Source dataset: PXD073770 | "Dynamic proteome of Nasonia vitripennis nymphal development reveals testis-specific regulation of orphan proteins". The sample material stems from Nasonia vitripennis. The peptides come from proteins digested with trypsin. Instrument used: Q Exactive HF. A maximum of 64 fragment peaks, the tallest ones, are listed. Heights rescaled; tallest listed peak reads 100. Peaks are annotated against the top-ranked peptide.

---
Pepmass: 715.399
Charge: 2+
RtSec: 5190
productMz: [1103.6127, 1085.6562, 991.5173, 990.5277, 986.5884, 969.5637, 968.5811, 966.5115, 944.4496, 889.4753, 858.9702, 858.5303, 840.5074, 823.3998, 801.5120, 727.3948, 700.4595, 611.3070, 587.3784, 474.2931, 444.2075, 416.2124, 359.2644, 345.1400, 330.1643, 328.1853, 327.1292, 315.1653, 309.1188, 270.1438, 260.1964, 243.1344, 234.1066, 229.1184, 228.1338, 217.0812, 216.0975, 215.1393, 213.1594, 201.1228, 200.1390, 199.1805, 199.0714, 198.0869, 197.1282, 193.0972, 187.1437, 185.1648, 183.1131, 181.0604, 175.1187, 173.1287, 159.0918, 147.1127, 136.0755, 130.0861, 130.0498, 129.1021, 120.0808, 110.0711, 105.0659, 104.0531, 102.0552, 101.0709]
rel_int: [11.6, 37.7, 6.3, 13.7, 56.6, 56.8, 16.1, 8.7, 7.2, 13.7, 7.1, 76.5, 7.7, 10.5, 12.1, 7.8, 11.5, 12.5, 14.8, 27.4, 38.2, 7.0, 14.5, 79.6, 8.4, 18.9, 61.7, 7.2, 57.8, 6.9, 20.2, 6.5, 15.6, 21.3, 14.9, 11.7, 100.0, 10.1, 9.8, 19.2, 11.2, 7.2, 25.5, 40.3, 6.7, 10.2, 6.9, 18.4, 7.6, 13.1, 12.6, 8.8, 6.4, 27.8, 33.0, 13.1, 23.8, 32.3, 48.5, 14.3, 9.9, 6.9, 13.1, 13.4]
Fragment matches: 147.1127 (y1) | 260.1964 (y2) | 359.2644 (y3) | 474.2931 (y4) | 587.3784 (y5) | 700.4595 (y6) | 801.5120 (y7) | 858.5303 (y8) | 986.5884 (y9) | 1085.6562 (y10) | 130.0498 (b1) | 217.0812 (b2) | 345.1400 (b3) | 444.2075 (b4) | 129.1021 (y1-18) | 130.0861 (y1-17) | 968.5811 (y9-18) | 969.5637 (y9-17) | 199.0714 (b2-18) | 327.1292 (b3-18) | 102.0552 (a1) | 416.2124 (a4) | 185.1648 (internal VL-28) | 187.1437 (internal TL-28) | 197.1282 (internal TL-18) | 198.0869 (internal SQ-18) | 200.1390 (internal QV-28) | 213.1594 (internal VL) | 215.1393 (internal TL) | 216.0975 (internal SQ) | 228.1338 (internal QV) | 315.1653 (internal SQV) | 101.0709 (imm. Q)
Top candidate: (+42.01)-SSQVQGTLLDVLK
Confidence in the match: secure, 99%
PTMs: acetylation on the N-terminus
Explained intensity: 68%
Bonds covered: 12 of 12
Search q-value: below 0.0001
Precursor neutral mass: 1428.783 Da
Apparently also in the isolation window: DLVITPFRDIIE/2 at m/z 715.90, with 229.1184 (b2) | 328.1853 (b3) | 889.4753 (y7) | 990.5277 (y8) | 1103.6127 (y9)